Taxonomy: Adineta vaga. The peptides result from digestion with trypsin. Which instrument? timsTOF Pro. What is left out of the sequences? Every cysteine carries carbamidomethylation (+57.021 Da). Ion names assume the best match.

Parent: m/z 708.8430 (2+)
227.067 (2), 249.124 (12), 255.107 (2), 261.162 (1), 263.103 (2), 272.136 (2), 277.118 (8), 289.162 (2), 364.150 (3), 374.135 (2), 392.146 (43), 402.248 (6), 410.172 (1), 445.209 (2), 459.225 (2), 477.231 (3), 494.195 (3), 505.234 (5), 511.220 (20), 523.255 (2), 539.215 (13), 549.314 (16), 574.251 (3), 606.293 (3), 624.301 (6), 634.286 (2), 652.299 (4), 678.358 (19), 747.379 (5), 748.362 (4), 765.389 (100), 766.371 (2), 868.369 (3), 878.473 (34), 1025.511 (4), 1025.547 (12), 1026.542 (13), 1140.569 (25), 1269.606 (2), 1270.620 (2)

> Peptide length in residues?
The peptide is 11 residues long.

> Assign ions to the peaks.
- 289.162: y2 +NR
- 402.248: y3 +L
- 549.314: y4 +F
- 678.358: y5 +E
- 765.389: y6 +S
- 878.473: y7 +I
- 1025.547: y8 +F
- 1140.569: y9 +D
- 1269.606: y10 +E
- 277.118: b2 +FE
- 392.146: b3 +D
- 539.215: b4 +F
- 652.299: b5 +I
- 868.369: b7 +SE
- 272.136: y2-NH3
- 747.379: y6-H2O
- 748.362: y6-NH3
- 374.135: b3-H2O
- 634.286: b5-H2O
- 249.124: a2
- 364.150: a3
- 511.220: a4
- 624.301: a5
- 261.162: FI internal
- 263.103: DF internal
- 477.231: FISE internal
- 505.234: EDFI internal
- 1026.542: y8 isotope
- 1270.620: y10 isotope

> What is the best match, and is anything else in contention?
FEDFISEFLNR, 99%

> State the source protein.
Proteasome activator complex subunit 4 (EDS130_LOCUS6223, A0A813UFQ1, Adineta ricciae), residues 547 to 557 (not unique: other genes encoding it, 16).

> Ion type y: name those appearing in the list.
y2, y3, y4, y5, y6, y7, y8, y9 and y10.

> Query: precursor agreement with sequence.
Calc. m/z 708.8433, error -0.5 ppm.